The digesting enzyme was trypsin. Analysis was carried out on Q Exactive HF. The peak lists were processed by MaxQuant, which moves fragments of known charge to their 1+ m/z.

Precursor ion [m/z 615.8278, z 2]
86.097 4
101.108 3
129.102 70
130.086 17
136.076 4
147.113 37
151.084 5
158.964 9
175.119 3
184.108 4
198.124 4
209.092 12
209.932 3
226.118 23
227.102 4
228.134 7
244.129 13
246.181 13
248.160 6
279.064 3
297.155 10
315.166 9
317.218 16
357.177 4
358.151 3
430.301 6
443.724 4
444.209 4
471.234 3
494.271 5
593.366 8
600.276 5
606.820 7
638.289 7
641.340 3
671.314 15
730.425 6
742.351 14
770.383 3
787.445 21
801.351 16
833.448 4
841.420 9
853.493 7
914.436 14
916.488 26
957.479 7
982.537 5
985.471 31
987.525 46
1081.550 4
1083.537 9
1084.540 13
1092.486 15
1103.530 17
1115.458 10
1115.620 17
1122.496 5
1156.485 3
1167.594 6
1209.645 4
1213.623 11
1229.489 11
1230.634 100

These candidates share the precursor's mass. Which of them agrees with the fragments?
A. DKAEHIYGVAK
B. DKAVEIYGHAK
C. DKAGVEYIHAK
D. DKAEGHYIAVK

The peptide is DKAEGHYIAVK (D).

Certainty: near certain, 99%
Assigned peaks:
  86.097 imm(L/I)
  101.108 imm(K)
  129.102 y(1)-H2O
  130.086 y(1)-NH3
  136.076 imm(Y)
  147.113 y(1)
  226.118 b(2)-H2O
  227.102 b(2)-NH3
  244.129 b(2)
  246.181 y(2)
  297.155 b(3)-H2O
  315.166 b(3)
  317.218 y(3)
  358.151 int(GHY)
  430.301 y(4)
  444.209 b(4)
  471.234 int(GHYI)
  494.271 y(9)^2
  593.366 y(5)
  606.820 p-H2O^2
  638.289 b(6)
  730.425 y(6)
  787.445 y(7)
  801.351 b(7)
  914.436 b(8)
  916.488 y(8)
  957.479 a(9)
  985.471 b(9)
  987.525 y(9)
  1084.540 b(10)
  1115.620 y(10)